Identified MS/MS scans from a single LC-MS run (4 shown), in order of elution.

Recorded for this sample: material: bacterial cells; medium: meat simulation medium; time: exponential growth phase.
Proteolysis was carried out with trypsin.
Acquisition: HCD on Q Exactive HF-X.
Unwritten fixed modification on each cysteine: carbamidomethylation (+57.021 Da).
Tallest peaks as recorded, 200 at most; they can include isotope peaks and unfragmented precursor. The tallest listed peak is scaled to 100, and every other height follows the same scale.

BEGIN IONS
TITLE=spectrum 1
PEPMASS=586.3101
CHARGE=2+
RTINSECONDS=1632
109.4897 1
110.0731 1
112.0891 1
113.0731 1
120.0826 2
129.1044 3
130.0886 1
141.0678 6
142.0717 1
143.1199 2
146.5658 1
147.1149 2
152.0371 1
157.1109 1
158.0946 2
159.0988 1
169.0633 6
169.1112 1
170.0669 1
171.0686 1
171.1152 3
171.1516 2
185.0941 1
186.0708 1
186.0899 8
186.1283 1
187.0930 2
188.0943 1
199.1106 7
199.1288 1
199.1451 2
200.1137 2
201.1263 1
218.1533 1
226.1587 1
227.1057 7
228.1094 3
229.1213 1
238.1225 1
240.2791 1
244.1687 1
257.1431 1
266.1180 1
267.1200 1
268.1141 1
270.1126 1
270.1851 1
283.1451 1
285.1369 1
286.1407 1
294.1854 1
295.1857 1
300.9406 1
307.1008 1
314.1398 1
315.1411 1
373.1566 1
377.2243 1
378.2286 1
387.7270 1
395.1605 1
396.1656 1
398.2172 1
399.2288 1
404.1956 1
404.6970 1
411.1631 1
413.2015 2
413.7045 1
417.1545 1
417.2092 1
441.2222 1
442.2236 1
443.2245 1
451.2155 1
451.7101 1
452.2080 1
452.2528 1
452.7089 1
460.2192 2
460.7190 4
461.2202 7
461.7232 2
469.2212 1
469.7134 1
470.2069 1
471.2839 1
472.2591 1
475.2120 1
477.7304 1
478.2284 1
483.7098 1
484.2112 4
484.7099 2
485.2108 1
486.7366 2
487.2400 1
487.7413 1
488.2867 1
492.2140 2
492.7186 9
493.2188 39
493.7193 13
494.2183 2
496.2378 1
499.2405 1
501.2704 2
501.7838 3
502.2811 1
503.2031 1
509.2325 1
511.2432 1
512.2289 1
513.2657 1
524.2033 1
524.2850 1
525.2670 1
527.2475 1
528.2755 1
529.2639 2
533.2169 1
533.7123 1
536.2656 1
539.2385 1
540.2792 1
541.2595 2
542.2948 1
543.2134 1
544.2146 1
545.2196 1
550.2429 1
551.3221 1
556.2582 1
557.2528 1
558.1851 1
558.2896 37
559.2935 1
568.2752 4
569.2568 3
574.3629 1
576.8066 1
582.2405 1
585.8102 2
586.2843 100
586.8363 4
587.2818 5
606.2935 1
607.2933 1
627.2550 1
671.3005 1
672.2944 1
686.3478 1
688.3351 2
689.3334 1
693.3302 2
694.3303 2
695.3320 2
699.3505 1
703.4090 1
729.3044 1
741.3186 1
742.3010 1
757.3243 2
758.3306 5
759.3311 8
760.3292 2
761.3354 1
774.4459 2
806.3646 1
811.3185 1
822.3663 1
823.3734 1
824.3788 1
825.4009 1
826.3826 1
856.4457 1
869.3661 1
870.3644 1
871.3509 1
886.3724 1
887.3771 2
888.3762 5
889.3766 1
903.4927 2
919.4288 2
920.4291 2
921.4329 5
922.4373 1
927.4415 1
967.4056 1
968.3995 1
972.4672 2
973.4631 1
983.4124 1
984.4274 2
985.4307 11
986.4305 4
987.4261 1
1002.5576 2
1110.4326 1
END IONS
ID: VVFHTDNNPK selected as M+1
Estimated confidence: 90%
Other contenders: none close
Explained intensity: 8%
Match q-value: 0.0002
Annotated peaks: 147.1149 (y_1), 244.1687 (y_2), 472.2591 (y_4), 688.3351 (y_6), 825.4009 (y_7), 413.2015 (y_7^2+), 972.4672 (y_8), 486.7366 (y_8^2+), 199.1451 (b_2), 699.3505 (b_6), 927.4415 (b_8), 129.1044 (y_1-H2O), 130.0886 (y_1-NH3), 226.1587 (y_2-H2O), 404.1956 (y_7-H2O^2+), 477.7304 (y_8-H2O^2+), 478.2284 (y_8-NH3^2+), 171.1516 (a_2), 576.8066 (prec-H2O^2+), 585.8102 (prec^2+), 110.0731 (H immonium), 120.0826 (F immonium), 404.6970 (y_7-H2O^2+ isotope), 413.7045 (y_7^2+ isotope), 487.2400 (y_8^2+ isotope), 487.7413 (y_8^2+ 2nd isotope), 689.3334 (y_6 isotope), 973.4631 (y_8 isotope)

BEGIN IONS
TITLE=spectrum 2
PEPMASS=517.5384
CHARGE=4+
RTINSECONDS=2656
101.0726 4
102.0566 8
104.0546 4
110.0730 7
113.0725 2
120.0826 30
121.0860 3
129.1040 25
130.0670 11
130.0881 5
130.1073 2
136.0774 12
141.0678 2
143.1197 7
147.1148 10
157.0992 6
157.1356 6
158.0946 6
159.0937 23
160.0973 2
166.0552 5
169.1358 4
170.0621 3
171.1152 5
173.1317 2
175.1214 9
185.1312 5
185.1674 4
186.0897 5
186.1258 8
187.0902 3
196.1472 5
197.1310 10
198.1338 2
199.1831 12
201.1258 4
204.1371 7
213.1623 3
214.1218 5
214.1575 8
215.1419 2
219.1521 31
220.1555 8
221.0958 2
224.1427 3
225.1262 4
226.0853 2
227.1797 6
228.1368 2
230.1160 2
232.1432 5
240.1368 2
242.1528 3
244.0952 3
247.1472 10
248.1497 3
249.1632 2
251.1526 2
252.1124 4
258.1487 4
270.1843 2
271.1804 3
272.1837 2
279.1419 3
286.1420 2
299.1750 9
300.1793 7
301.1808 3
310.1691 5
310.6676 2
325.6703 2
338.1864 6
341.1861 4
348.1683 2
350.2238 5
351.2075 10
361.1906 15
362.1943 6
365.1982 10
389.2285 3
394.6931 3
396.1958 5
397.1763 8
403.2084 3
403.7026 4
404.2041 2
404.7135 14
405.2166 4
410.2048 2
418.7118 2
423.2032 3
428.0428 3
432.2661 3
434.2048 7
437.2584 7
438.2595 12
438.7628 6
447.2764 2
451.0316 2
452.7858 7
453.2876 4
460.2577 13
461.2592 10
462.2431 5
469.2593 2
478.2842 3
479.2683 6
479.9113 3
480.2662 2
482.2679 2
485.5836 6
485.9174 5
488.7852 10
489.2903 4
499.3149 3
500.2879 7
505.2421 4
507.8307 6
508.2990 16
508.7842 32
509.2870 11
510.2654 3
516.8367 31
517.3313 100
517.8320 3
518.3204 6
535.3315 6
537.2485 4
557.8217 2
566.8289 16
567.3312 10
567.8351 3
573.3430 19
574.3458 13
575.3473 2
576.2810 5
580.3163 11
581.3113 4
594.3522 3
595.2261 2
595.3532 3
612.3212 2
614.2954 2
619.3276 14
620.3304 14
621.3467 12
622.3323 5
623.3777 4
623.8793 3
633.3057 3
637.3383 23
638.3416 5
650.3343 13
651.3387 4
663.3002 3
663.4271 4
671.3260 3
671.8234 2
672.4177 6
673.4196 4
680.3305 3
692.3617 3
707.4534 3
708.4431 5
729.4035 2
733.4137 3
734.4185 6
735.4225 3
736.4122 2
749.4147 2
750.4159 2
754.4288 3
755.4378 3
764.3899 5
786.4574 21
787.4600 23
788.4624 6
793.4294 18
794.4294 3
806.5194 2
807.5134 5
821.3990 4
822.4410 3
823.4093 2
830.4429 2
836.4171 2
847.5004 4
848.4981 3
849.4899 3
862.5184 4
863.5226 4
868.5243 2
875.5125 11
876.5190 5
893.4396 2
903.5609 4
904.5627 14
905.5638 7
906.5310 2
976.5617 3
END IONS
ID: ILYGMNELGVTPDKPYKK selected as M+1
Estimated confidence: 90%
Other contenders: none close
Explained intensity: 15%
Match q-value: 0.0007
Annotated peaks: 147.1148 (y_1), 535.3315 (y_4), 663.4271 (y_5), 875.5125 (y_7), 438.2595 (y_7^2+), 976.5617 (y_8), 488.7852 (y_8^2+), 566.8289 (y_10^2+), 623.3777 (y_11^2+), 227.1797 (b_2), 821.3990 (b_7), 129.1040 (y_1-H2O), 130.0881 (y_1-NH3), 557.8217 (y_10-H2O^2+), 830.4429 (y_15-NH3^2+), 199.1831 (a_2), 102.0566 (E immonium), 104.0546 (M immonium), 136.0774 (Y immonium), 130.1073 (y_1-H2O isotope), 438.7628 (y_7^2+ isotope), 489.2903 (y_8^2+ isotope), 567.3312 (y_10^2+ isotope), 567.8351 (y_10^2+ 2nd isotope), 623.8793 (y_11^2+ isotope), 876.5190 (y_7 isotope)

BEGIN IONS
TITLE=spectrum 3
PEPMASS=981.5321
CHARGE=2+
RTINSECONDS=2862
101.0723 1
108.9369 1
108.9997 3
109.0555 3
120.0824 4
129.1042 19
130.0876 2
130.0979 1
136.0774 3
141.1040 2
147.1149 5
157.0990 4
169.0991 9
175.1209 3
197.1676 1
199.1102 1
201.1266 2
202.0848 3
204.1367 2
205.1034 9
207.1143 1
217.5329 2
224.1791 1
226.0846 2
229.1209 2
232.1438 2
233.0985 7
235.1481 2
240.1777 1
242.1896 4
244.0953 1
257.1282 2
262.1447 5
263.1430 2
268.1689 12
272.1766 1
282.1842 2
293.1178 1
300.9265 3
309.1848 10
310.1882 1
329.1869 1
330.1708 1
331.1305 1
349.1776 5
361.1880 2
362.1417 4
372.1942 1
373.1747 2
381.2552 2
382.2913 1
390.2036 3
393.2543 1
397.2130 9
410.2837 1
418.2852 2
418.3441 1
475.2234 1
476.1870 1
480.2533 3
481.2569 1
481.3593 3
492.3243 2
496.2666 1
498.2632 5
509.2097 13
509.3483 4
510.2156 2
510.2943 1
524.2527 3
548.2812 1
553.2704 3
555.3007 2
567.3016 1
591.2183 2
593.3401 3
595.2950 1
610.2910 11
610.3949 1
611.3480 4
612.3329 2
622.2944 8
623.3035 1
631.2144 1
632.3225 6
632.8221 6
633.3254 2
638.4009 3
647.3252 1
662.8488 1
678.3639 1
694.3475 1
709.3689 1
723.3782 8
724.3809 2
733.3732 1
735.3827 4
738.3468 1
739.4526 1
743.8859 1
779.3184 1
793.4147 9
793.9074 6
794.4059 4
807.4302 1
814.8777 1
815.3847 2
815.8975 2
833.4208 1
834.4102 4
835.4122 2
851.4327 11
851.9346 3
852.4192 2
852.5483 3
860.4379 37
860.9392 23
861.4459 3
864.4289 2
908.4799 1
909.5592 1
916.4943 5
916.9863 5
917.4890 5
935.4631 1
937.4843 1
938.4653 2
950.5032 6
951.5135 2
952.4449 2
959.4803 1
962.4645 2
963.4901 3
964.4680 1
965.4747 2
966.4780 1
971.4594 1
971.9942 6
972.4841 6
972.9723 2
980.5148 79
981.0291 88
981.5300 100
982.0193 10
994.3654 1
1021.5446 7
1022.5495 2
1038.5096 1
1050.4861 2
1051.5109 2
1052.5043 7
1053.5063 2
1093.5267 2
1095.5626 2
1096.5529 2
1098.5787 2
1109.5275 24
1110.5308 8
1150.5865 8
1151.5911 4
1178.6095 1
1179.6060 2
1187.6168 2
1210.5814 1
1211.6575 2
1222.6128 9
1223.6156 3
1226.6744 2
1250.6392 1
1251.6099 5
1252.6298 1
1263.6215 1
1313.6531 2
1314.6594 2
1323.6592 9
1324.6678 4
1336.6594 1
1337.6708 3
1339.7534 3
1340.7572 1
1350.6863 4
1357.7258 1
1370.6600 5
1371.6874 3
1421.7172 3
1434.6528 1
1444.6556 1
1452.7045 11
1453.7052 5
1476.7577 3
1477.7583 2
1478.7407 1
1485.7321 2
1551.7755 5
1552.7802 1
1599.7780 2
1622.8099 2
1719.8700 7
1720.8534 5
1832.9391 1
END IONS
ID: KLPAVETLGSTEIICSDK selected as M+1
Estimated confidence: 99%
Other contenders: none close
Explained intensity: 54%
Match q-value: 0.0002
Annotated peaks: 147.1149 (y_1), 262.1447 (y_2), 349.1776 (y_3), 509.2097 (y_4), 622.2944 (y_5), 735.3827 (y_6), 864.4289 (y_7), 965.4747 (y_8), 1052.5043 (y_9), 1109.5275 (y_10), 1222.6128 (y_11), 1323.6592 (y_12), 1452.7045 (y_13), 1551.7755 (y_14), 1622.8099 (y_15), 1719.8700 (y_16), 860.4379 (y_16^2+), 1832.9391 (y_17), 242.1896 (b_2), 410.2837 (b_4), 509.3483 (b_5), 638.4009 (b_6), 739.4526 (b_7), 909.5592 (b_9), 1226.6744 (b_12), 1339.7534 (b_13), 129.1042 (y_1-H2O), 130.0876 (y_1-NH3), 851.4327 (y_16-H2O^2+), 224.1791 (b_2-H2O), 393.2543 (b_4-NH3), 492.3243 (b_5-NH3), 481.3593 (a_5), 981.0291 (prec^2+), 141.1040 (internal PA-CO), 169.0991 (internal PA), 201.1266 (internal VE-CO), 229.1209 (internal VE), 268.1689 (internal PAV), 282.1842 (internal LPA), 330.1708 (internal VET), 381.2552 (internal LPAV), 397.2130 (internal PAVE), 476.1870 (internal ICSD), 498.2632 (internal PAVET), 611.3480 (internal PAVETL), 510.2156 (y_4 isotope), 623.3035 (y_5 isotope), 851.9346 (y_16-H2O^2+ isotope), 860.9392 (y_16^2+ isotope), 861.4459 (y_16^2+ 2nd isotope), 966.4780 (y_8 isotope), 981.5300 (prec^2+ isotope), 1053.5063 (y_9 isotope), 1110.5308 (y_10 isotope), 1223.6156 (y_11 isotope), 1324.6678 (y_12 isotope), 1340.7572 (b_13 isotope), 1453.7052 (y_13 isotope), 1552.7802 (y_14 isotope)

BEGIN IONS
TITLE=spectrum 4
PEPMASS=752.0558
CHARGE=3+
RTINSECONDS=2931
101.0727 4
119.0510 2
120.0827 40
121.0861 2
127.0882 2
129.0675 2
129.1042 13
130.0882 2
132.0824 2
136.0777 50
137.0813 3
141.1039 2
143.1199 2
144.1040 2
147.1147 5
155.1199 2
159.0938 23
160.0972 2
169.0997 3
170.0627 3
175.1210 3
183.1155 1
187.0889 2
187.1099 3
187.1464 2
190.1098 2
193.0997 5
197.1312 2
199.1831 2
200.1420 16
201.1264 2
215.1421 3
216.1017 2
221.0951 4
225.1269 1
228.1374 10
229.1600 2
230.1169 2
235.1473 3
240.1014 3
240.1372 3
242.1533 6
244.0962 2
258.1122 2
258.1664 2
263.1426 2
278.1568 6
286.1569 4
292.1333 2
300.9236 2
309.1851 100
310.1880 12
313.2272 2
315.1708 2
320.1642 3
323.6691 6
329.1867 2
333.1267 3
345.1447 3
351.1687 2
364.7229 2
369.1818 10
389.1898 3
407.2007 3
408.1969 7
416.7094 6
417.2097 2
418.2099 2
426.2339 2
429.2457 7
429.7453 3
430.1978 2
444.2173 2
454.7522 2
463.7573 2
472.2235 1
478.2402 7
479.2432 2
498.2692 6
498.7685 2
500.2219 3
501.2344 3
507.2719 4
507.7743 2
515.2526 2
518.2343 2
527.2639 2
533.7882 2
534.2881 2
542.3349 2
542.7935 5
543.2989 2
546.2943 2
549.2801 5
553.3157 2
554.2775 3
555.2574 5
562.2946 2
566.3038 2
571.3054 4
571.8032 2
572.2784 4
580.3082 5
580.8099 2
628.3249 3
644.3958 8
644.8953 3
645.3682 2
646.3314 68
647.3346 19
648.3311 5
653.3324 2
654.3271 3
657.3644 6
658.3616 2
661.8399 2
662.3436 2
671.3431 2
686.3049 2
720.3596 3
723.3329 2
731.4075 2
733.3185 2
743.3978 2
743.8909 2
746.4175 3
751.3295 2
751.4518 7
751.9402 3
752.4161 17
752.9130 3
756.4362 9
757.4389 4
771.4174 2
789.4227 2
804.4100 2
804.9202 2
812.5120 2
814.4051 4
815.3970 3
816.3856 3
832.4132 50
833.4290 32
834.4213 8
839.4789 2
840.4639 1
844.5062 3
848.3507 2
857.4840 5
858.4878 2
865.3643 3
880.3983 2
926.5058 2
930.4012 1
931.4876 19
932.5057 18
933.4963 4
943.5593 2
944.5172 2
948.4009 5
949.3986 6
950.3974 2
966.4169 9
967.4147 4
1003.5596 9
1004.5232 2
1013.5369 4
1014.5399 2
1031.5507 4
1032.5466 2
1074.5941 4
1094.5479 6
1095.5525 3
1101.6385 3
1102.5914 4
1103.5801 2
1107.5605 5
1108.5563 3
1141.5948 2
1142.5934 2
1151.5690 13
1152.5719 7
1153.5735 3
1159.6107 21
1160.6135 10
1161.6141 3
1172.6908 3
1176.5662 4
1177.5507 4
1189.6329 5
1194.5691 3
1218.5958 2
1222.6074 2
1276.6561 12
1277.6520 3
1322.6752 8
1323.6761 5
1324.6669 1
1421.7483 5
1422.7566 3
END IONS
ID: KIATQDVTSSAGYVWPAAEMK selected as M+1
Estimated confidence: 99%
Other contenders: none close
Explained intensity: 53%
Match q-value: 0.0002
Annotated peaks: 147.1147 (y_1), 278.1568 (y_2), 407.2007 (y_3), 478.2402 (y_4), 549.2801 (y_5), 646.3314 (y_6), 323.6691 (y_6^2+), 832.4132 (y_7), 416.7094 (y_7^2+), 931.4876 (y_8), 1094.5479 (y_9), 1151.5690 (y_10), 1222.6074 (y_11), 313.2272 (b_3), 542.3349 (b_5), 657.3644 (b_6), 329.1867 (b_6^2+), 756.4362 (b_7), 857.4840 (b_8), 429.2457 (b_8^2+), 944.5172 (b_9), 1031.5507 (b_10), 1102.5914 (b_11), 1159.6107 (b_12), 580.3082 (b_12^2+), 1322.6752 (b_13), 661.8399 (b_13^2+), 1421.7483 (b_14), 804.4100 (b_15^2+), 129.1042 (y_1-H2O), 130.0882 (y_1-NH3), 389.1898 (y_3-H2O), 628.3249 (y_6-H2O), 814.4051 (y_7-H2O), 408.1969 (y_7-NH3^2+), 839.4789 (b_8-H2O), 840.4639 (b_8-NH3), 926.5058 (b_9-H2O), 463.7573 (b_9-H2O^2+), 1013.5369 (b_10-H2O), 507.2719 (b_10-H2O^2+), 542.7935 (b_11-H2O^2+), 1141.5948 (b_12-H2O), 571.3054 (b_12-H2O^2+), 653.3324 (b_13-NH3^2+), 1003.5596 (a_10), 1074.5941 (a_11), 129.0675 (internal AG), 141.1039 (internal PA-CO), 169.0997 (internal PA), 183.1155 (internal VT-H2O), 193.0997 (internal GY-CO), 201.1264 (internal VT), 216.1017 (internal SAG), 221.0951 (internal GY), 230.1169 (internal TQ), 235.1473 (internal YV-CO), 240.1372 (internal PAA), 244.0962 (internal QD), 263.1426 (internal YV), 286.1569 (internal VW), 292.1333 (internal AGY), 320.1642 (internal GYV), 345.1447 (internal TQD), 369.1818 (internal PAAE), 444.2173 (internal TQDV), 500.2219 (internal PAAEM), 101.0727 (Q immonium), 136.0777 (Y immonium), 159.0938 (W immonium), 137.0813 (Y immonium isotope), 160.0972 (W immonium isotope), 417.2097 (y_7^2+ isotope), 429.7453 (b_8^2+ isotope), 479.2432 (y_4 isotope), 507.7743 (b_10-H2O^2+ isotope), 543.2989 (b_11-H2O^2+ isotope), 571.8032 (b_12-H2O^2+ isotope), 580.8099 (b_12^2+ isotope), 647.3346 (y_6 isotope), 658.3616 (b_6 isotope), 662.3436 (b_13^2+ isotope), 757.4389 (b_7 isotope), 858.4878 (b_8 isotope), 1014.5399 (b_10-H2O isotope), 1032.5466 (b_10 isotope), 1095.5525 (y_9 isotope), 1142.5934 (b_12-H2O isotope), 1152.5719 (y_10 isotope), 1153.5735 (y_10 2nd isotope), 1160.6135 (b_12 isotope), 1161.6141 (b_12 2nd isotope), 1323.6761 (b_13 isotope), 1422.7566 (b_14 isotope)